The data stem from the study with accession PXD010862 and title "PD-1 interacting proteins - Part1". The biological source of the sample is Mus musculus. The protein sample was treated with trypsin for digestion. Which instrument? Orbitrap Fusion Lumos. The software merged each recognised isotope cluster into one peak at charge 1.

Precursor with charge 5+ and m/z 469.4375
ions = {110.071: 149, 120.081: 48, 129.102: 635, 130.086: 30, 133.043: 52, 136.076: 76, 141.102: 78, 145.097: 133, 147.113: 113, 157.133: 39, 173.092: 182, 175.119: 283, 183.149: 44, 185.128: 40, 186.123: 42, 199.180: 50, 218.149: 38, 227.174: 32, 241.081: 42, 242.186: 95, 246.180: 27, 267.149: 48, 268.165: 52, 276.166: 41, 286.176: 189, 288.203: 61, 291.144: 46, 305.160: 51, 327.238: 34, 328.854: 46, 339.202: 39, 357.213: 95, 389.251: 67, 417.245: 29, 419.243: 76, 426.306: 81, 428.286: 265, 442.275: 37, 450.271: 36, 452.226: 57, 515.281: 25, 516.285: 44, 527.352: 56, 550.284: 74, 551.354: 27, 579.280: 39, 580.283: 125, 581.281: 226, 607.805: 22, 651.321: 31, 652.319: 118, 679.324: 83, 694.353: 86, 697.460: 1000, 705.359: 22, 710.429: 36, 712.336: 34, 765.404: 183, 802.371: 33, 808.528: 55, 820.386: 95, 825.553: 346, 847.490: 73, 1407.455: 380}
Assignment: none found
Precursor neutral mass: 2342.151 Da